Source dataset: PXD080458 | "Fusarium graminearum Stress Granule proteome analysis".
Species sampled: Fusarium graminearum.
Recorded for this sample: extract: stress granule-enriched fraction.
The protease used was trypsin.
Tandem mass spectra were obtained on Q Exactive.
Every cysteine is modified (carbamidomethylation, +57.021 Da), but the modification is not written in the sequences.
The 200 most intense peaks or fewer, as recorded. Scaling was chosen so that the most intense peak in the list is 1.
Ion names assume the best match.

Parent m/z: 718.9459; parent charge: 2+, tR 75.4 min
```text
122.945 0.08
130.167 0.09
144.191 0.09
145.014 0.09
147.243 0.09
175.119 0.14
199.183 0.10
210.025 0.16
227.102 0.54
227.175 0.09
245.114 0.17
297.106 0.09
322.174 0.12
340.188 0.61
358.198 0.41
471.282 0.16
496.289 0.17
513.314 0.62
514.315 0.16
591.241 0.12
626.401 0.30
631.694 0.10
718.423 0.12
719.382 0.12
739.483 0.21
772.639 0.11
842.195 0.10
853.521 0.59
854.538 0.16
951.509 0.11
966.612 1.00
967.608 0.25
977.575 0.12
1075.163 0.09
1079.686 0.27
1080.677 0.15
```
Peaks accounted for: 175.119 is y1, 199.183 is internal LI-CO, 227.102 is b2-H2O, 227.175 is internal LI, 245.114 is b2, 340.188 is b3-H2O, 358.198 is b3, 471.282 is b4, 496.289 is y4-NH3, 513.314 is y4, 514.315 is y4 M+1, 626.401 is y5, 739.483 is y6, 853.521 is y7, 966.612 is y8, 967.608 is y8 M+1, 1079.686 is y9
Matches:
- [+42.0106]-TTLILNLIPQLR	0.90
Molecular formula: C66H117N17O18
Mass error: +0.7 ppm
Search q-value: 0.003
Source protein: CobW/HypB/UreG nucleotide-binding domain-containing protein (FUG_LOCUS89411, A0A2H3HSX5)
Organism: Gibberella zeae
Order not fixed by the main ion series: T1-T2, P9-L11